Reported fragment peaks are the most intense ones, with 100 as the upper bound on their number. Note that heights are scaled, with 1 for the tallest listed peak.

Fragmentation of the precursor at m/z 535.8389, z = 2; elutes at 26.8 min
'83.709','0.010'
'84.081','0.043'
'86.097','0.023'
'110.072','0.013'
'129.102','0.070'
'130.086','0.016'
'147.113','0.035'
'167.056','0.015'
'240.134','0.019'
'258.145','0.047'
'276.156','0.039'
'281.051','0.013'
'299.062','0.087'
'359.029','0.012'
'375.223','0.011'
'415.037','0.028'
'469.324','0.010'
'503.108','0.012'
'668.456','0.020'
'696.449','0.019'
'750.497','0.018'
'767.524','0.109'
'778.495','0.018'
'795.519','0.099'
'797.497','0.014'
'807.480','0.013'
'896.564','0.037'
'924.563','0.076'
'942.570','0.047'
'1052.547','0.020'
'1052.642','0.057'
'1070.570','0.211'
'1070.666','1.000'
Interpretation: RLAKNLVEK
Chance of being right: 75%
Lower-ranked matches: RIAKNLVEK (25%)
Mass alone cannot separate the I and L versions.
Labelled peaks for the first candidate: precursor 1070.67 | a7 767.52 | b7 795.52 | b8 924.56 | y1-H2O 129.10 | y2-H2O 258.15 | K-NH3 immonium 84.08 | y2 276.16 | y8-H2O 896.56 | y1 147.11 | L/I immonium 86.10 | a6 668.46 | b6 696.45 | b7-NH3 778.50 | y1-NH3 130.09 | y3 375.22 | b4 469.32

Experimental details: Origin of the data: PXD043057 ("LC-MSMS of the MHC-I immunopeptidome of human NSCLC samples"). The sample was obtained from Homo sapiens. Experimental condition: material: lung tumor tissue; clinical group: non-small cell lung carcinoma; extract: MHC class I immunoprecipitation (W6/32), eluted peptides. Measurement was carried out with no protease digestion. These spectra were measured on orbitrap.